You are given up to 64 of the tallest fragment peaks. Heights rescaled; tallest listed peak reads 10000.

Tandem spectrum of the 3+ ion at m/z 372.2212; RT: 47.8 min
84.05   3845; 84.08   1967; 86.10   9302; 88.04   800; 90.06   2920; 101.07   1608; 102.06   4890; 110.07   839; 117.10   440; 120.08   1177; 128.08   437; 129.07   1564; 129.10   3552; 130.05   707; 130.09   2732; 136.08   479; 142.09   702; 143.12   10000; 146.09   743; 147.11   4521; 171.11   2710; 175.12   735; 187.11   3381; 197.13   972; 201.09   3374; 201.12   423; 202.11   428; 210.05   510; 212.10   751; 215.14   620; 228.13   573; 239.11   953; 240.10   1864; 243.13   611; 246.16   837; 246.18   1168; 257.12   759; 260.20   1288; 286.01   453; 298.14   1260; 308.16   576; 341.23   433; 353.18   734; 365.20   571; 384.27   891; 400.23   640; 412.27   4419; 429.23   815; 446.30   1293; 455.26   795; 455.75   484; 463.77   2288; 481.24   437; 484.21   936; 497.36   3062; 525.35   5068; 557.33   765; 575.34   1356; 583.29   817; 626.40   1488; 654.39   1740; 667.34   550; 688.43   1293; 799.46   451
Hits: {"AVQQLEK(+58.01)IK": "leaning"}
Precursor neutral mass: 1113.642 Da
Identified fragments: 147.11: y1 +K, 260.20: y2 +I, 446.30: y3 +K(+58.01), 575.34: y4 +E, 688.43: y5 +L, 171.11: b2 +AV, 129.10: y1-H2O, 130.09: y1-NH3, 215.14: y3-NH3^2, 557.33: y4-H2O, 799.46: y6-NH3, 400.23: y6-NH3^2, 463.77: y7-H2O^2, 143.12: a2, 429.23: int LEK(+58.01), 84.05: imm E-H2O, 84.08: imm K-NH3, 86.10: imm L/I, 101.07: imm Q, 102.06: imm E

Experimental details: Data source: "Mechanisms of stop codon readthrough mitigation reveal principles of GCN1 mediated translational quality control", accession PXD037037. Species listed for the study: Caenorhabditis elegans and Homo sapiens. Proteolysis was carried out with trypsin. MS instrument: Q Exactive HF | fragmentation: HCD.